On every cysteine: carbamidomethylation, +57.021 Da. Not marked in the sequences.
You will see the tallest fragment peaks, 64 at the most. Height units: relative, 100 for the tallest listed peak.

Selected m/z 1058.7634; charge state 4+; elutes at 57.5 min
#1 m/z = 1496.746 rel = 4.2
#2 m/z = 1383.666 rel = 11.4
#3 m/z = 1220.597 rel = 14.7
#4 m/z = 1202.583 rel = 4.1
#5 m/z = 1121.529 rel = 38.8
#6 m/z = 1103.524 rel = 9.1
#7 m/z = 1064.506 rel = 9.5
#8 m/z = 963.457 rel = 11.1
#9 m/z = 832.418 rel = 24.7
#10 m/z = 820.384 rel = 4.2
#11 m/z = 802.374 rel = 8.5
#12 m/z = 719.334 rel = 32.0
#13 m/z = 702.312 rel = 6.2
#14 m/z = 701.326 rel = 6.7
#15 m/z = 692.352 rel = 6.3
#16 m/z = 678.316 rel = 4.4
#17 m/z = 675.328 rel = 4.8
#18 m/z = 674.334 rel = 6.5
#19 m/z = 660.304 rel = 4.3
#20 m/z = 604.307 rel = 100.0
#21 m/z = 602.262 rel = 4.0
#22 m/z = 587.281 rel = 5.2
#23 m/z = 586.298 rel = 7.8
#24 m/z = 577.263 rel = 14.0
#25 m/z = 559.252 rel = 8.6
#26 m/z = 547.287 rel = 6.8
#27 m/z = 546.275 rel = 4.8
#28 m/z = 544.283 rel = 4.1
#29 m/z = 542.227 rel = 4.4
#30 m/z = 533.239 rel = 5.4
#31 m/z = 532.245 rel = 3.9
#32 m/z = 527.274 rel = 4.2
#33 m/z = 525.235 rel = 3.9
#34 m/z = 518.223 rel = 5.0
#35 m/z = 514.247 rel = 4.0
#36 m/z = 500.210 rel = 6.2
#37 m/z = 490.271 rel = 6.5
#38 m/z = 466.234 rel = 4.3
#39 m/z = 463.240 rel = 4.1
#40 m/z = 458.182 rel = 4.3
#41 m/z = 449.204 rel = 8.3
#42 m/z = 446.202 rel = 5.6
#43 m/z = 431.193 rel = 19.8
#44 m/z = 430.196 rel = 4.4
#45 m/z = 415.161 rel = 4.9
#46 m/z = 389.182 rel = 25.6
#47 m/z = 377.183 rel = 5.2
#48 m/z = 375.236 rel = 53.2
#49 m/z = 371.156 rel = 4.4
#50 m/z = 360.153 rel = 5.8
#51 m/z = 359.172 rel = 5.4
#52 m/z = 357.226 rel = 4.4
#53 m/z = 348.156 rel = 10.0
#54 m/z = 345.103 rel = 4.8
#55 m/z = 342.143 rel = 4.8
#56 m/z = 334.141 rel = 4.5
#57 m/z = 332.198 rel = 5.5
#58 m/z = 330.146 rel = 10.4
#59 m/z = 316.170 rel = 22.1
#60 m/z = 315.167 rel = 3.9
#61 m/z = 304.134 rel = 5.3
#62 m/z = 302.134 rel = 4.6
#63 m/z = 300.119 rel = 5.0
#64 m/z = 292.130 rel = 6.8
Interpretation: MALFQTPSYTQPYQGSSVTLSTEAFLYVGTMLDGGDLSR
How sure: probable, 90%
Other contenders: n/a
Modifications: none
Formula: C188H287N45O62S2
Calculated monoisotopic mass: 4231.0130 Da
Precursor mass error: +2.7 ppm
Explained intensity: 78%
Protein: Uromodulin (UMOD, P07911)
Precursor neutral mass: 4231.024 Da
Residues the ladder does not order: M1-L3, Q5-T6, P7-F25, G35-D36, L37-R39
Peaks accounted for: 604.307 is y6, 375.236 is y3, 1121.529 is y11, 719.334 is y7, 389.182 is int QPY, 832.418 is y8, 316.170 is b3, 1220.597 is y12, 577.263 is int PSYTQ, 1383.666 is y13, 963.457 is y9, 330.146 is int PSY-H2O, 348.156 is int PSY, 1064.506 is y10, 1103.524 is y11-H2O, 449.204 is int TPSY, 586.298 is y6-H2O, 547.287 is y5, 292.130 is int YQ, 701.326 is y7-H2O, 674.334 is b6-H2O, 490.271 is int LFQT, 692.352 is b6, 702.312 is y7-NH3, 360.153 is int QGSS, 446.202 is int PYQG, 332.198 is int ALF, 533.239 is int PYQGS, 359.172 is int FQT-H2O, 377.183 is int FQT, 587.281 is y6-NH3, 345.103 is int DGGD, 302.134 is int TEA, 357.226 is y3-H2O, 1496.746 is y14, 1202.583 is y12-H2O, 463.240 is b4

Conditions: Taxonomy: Homo sapiens. Experimental condition: material: urinary exosomes. Digestion was done with trypsin. How were the ions fragmented? By HCD.